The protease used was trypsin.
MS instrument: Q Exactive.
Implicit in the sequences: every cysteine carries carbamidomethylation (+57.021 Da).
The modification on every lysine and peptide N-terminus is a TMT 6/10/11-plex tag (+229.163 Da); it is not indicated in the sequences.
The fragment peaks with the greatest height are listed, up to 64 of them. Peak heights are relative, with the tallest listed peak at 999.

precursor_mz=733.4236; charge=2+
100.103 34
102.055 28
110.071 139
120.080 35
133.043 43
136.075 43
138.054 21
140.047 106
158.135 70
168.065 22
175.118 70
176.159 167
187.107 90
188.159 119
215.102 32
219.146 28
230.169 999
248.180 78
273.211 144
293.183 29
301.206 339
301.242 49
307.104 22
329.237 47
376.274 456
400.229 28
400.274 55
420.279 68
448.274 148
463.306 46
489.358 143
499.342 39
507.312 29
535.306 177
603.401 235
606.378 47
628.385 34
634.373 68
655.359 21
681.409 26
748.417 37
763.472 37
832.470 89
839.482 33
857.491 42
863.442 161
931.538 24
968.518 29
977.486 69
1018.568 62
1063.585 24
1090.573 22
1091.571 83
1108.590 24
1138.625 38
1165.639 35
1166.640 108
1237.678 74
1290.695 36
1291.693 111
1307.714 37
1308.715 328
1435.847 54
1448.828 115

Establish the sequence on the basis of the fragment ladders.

For the precursor at m/z 733.4236 in charge state 2+, the neutral mass is 1464.833 Da.

Here is the y series, read from the C-terminus and starting from water plus a proton (19.018):
y1 376.274: +357.256 = K(+229.16)
y2 489.358: +113.084 = L/I
y3 603.401: +114.043 = N
y5 832.470: +229.069 = a gap that could be D + N
y6 931.538: +99.068 = V
y7 1018.568: +87.030 = S
y8 1165.639: +147.071 = F
Step from the last y ion to MH+: 300.20 = A with the terminal +229.16

Reading from the N-terminal end, the b series starts at a proton (1.007):
b1 301.206: +300.199 = A with the terminal +229.16
b2 448.274: +147.068 = F
b3 535.306: +87.032 = S
b4 634.373: +99.067 = V
b5 748.417: +114.044 = N
b6 863.442: +115.025 = D
b7 977.486: +114.044 = N
b8 1090.573: +113.087 = L/I
The gap from the last b ion to the whole peptide (MH+, less water) is 357.26, which corresponds to K(+229.16)

Record: peptide AFSVNDNLK, matched; mass 1464.834 Da, calculated. Telling L from I takes more than these masses.

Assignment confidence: confident, 99%
Ions assigned: 120.080 -> Imm-F, 230.169 -> cleaved tag, 273.211 -> a1, 301.206 -> b1, 376.274 -> y1, 420.279 -> a2, 448.274 -> b2, 489.358 -> y2, 507.312 -> a3, 535.306 -> b3, 603.401 -> y3, 606.378 -> a4, 634.373 -> b4, 748.417 -> b5, 832.470 -> y5, 863.442 -> b6, 931.538 -> y6, 977.486 -> b7, 1018.568 -> y7, 1090.573 -> b8, 1165.639 -> y8